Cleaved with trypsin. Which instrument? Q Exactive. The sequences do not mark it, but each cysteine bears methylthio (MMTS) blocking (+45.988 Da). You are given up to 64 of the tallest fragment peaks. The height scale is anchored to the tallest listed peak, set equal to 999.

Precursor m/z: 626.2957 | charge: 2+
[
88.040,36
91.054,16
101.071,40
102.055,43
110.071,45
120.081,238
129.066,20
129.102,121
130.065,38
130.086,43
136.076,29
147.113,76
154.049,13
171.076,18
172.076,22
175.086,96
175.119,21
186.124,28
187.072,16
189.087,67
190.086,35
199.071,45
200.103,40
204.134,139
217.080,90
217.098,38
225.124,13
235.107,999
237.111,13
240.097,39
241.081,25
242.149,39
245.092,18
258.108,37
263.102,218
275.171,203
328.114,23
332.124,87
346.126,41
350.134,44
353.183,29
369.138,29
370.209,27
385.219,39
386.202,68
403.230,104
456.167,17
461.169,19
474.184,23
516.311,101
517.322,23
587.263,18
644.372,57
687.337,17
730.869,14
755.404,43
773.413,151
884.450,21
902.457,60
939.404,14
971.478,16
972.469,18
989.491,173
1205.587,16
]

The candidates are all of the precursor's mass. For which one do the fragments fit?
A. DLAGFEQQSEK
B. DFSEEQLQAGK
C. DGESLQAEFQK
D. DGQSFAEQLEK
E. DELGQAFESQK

DFSEEQLQAGK, labeled B.

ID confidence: very strong
Interpreted peaks:
m/z 88.04: a1
m/z 101.07: Imm-Q
m/z 102.06: Imm-E
m/z 120.08: Imm-F
m/z 129.07: int. AG
m/z 129.10: y1-H2O
m/z 130.09: y1-NH3
m/z 147.11: y1
m/z 186.12: y2-H2O
m/z 189.09: int. SE-CO
m/z 199.07: int. SE-H2O
m/z 200.10: int. QA
m/z 204.13: y2
m/z 217.08: int. SE
m/z 235.11: a2
m/z 240.10: int. EQ-H2O
m/z 242.15: int. QL
m/z 245.09: b2-H2O
m/z 258.11: int. EQ
m/z 263.10: b2
m/z 275.17: y3
m/z 328.11: int. SEE-H2O
m/z 332.12: b3-H2O
m/z 346.13: int. SEE
m/z 350.13: b3
m/z 370.21: int. QLQ
m/z 385.22: y4-H2O
m/z 386.20: y4-NH3
m/z 403.23: y4
m/z 461.17: b4-H2O
m/z 474.18: int. SEEQ
m/z 516.31: y5
m/z 644.37: y6
m/z 755.40: y7-H2O
m/z 773.41: y7
m/z 884.45: y8-H2O
m/z 902.46: y8
m/z 971.48: y9-H2O
m/z 972.47: y9-NH3
m/z 989.49: y9